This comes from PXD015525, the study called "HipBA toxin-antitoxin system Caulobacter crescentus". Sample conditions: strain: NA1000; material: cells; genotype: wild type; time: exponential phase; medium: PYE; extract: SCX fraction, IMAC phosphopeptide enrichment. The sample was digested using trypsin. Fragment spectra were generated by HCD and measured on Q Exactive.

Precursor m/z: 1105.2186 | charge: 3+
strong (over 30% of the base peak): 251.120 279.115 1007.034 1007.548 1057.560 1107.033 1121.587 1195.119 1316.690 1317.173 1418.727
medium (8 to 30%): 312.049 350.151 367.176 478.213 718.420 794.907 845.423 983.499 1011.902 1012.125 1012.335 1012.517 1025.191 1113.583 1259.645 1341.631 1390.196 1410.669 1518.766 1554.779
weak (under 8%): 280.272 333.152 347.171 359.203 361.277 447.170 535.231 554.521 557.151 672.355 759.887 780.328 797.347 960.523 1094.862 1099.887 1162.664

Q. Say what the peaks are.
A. y3 at 359.203; y6 at 718.420; y12^2 at 672.355; y15^2 at 794.907; y16^2 at 845.423; y19^2 at 1007.034; y20^2 at 1057.560; y21^2 at 1121.587; y22^2 at 1195.119; y23^2 at 1259.645; y25^2 at 1390.196; b2 at 279.115; b3 at 350.151; b4 at 478.213; b5 at 535.231; a2 at 251.120; QGF internal at 333.152; FAQ internal at 347.171

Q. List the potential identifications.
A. MFAQGFNEFQTPILTASSPEGARDFLVPSR
Confidence: 99%